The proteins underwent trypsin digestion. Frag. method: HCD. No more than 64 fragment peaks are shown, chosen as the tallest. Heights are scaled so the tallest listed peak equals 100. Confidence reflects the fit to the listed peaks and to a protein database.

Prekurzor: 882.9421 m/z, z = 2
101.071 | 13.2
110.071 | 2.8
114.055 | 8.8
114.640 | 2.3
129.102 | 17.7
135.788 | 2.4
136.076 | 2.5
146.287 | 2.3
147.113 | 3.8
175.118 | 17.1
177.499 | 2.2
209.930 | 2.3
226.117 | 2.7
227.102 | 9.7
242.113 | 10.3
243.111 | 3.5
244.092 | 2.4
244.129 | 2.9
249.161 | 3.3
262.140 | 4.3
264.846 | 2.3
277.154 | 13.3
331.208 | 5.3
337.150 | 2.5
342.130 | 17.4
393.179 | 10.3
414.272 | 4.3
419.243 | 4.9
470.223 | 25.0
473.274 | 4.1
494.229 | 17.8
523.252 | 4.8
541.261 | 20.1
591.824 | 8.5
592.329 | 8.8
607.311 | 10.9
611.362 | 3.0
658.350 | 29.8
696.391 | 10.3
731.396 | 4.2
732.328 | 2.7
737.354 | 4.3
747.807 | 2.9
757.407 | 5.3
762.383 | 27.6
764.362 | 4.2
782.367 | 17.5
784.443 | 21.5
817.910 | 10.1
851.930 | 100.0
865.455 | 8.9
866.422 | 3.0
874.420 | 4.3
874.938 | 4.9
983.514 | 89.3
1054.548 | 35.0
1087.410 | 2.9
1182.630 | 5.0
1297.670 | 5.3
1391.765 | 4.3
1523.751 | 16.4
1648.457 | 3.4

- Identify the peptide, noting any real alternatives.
  (ac)-AQPEDKAPEVPTEGVR [firm, 99%]

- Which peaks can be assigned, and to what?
  y(1) at 175.118, y(3) at 331.208, y(6) at 658.350, y(9) at 983.514, y(10) at 1054.548, y(11) at 1182.630, y(11)(2+) at 591.824, y(12) at 1297.670, y(14) at 1523.751, y(14)(2+) at 762.383, b(1) at 114.055, b(2) at 242.113, b(7) at 782.367, y(15)-17(2+) at 817.910, b(7)-18 at 764.362, b(14)-18(2+) at 737.354, prec-17(2+) at 874.420, internal QP at 226.117, internal PE at 227.102, internal DK at 244.129, internal PED at 342.130, internal PEDK at 470.223, internal PEDKA at 541.261, imm Q at 101.071, y(11)(2+) 13C at 592.329

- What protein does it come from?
  Ras and Rab interactor-like protein (RINL, Q6ZS11), residues 2 to 17.

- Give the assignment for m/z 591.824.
  Identity of m/z 591.824: y(11)(2+) - the last 11 residues (KAPEVPTEGVR), charge 2+.

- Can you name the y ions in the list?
  y1, y3, y6, y9, y10, y11, y12 and y14.